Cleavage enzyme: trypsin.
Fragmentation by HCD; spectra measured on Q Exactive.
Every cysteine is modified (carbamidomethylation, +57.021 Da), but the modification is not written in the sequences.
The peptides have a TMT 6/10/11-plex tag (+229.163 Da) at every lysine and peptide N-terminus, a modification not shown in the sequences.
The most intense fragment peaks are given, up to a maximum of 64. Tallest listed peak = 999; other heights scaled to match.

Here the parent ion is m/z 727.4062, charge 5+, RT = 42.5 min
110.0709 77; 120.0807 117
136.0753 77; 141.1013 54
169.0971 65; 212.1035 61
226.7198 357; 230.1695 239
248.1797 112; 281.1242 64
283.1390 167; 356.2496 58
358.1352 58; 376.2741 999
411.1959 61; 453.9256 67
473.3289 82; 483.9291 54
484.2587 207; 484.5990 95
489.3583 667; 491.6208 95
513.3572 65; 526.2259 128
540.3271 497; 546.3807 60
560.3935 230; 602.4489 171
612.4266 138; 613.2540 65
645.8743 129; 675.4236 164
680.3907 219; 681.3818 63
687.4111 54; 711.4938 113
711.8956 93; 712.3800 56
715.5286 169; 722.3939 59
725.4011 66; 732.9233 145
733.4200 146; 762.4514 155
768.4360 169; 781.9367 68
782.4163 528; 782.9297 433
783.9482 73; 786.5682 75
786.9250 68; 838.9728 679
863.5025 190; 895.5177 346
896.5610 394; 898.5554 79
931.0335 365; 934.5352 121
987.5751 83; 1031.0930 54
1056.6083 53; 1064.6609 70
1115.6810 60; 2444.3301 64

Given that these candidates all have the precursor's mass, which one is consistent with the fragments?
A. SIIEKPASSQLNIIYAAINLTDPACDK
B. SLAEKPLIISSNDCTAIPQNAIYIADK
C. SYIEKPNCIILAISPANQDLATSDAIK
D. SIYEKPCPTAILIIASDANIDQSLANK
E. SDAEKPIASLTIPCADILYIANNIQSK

It is C, SYIEKPNCIILAISPANQDLATSDAIK. Matched ions (b and y): 2 for A, 3 for B, 16 for C, 3 for D and 1 for E.

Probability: 0.99
Peak labels:
m/z 136.0753: immonium Y
m/z 141.1013: int. PA-CO
m/z 169.0971: int. PA
m/z 212.1035: int. PN
m/z 230.1695: intact tag
m/z 283.1390: int. PAN
m/z 358.1352: int. NQD
m/z 376.2741: y1
m/z 411.1959: int. PANQ
m/z 489.3583: y2
m/z 526.2259: int. PANQD
m/z 540.3271: b5^2
m/z 560.3935: y3
m/z 645.8743: b7^2
m/z 675.4236: y4
m/z 722.3939: b4
m/z 762.4514: y5
m/z 786.9250: y13^2
m/z 838.9728: b10^2
m/z 863.5025: y6
m/z 895.5177: b11^2
m/z 931.0335: b12^2
m/z 934.5352: y7
m/z 987.5751: b13^2
m/z 1031.0930: b14^2